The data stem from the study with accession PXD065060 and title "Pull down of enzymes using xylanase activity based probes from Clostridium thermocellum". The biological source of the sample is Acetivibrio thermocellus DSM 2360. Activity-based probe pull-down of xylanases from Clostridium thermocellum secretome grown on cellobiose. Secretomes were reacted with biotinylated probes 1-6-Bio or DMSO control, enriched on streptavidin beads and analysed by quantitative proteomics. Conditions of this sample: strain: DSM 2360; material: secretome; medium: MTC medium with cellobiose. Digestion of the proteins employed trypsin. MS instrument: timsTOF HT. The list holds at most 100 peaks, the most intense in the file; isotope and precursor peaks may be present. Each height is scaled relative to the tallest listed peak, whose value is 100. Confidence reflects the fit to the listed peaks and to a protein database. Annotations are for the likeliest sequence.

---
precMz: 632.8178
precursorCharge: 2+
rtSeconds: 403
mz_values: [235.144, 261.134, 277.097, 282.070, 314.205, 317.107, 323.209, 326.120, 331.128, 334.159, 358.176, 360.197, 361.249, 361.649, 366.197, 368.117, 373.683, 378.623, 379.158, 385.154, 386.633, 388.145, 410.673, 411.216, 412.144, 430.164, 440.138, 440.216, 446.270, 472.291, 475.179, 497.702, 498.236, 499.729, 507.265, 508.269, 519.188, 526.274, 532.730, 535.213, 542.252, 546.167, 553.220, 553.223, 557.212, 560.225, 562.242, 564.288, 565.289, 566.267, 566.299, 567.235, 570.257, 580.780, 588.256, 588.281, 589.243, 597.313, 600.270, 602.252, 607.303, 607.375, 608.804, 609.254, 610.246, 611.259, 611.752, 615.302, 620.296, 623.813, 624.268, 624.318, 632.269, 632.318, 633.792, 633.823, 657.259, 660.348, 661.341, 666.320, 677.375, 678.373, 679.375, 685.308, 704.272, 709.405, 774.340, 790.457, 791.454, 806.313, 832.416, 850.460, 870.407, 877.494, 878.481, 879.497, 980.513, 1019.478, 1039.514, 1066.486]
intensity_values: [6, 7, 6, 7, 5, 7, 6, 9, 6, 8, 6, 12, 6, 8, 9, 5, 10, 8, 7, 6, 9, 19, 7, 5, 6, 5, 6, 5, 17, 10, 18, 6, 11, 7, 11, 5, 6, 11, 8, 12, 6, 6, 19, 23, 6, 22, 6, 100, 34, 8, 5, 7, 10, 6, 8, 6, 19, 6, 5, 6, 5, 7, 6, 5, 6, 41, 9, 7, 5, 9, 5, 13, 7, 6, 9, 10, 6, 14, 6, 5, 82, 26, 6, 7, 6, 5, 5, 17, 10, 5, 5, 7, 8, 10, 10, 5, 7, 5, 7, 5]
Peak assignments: y5 = 564.288; y6 = 677.375; y5 iso1 = 565.289; y6 iso1 = 678.373; b4 = 388.145; b5 = 475.179; y7 = 790.457; y6-NH3 = 660.348; p-H2O²⁺ iso1 = 624.318; y3 = 360.197; y4 = 507.265; y7 iso1 = 791.454; b6-H2O = 570.257; y8 = 877.494; p-H2O²⁺ = 623.813; b6 = 588.256; internal NDS = 317.107; y6 iso2 = 679.375; internal SLI = 314.205; y4 iso1 = 508.269
Peptide call: GTNDSLIGFGQR (99%)
Modifications: none
Chemical formula: C53H85N17O19
Calculated monoisotopic mass: 1263.6208 Da
Mass error: +0.2 ppm
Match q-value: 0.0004
Peptide ends: one end was not made by the enzyme